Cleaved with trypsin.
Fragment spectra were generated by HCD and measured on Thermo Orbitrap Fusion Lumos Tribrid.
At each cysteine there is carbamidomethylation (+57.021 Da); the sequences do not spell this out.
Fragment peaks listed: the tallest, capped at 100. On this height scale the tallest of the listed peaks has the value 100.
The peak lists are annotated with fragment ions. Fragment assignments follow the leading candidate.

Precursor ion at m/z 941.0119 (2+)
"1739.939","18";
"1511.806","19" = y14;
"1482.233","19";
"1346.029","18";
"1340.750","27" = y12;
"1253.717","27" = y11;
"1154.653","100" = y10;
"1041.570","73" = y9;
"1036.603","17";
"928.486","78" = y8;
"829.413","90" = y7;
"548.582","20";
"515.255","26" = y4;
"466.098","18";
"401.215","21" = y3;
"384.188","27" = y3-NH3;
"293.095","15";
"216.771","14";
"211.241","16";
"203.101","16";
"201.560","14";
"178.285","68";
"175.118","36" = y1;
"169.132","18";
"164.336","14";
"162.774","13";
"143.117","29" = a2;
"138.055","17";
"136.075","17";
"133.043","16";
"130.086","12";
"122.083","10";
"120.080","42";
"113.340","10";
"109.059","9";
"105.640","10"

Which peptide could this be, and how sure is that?
GLAGAGNSVLLVSNLNPER (confidence 0.99)

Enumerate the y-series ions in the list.
y1, y3, y4, y7, y8, y9, y10, y11, y12 and y14.

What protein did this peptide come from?
Polypyrimidine tract-binding protein 1 (PTBP1, P26599), residues 356 to 374.

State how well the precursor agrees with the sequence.
The error is -1.2 ppm, given a calculated m/z of 941.0131.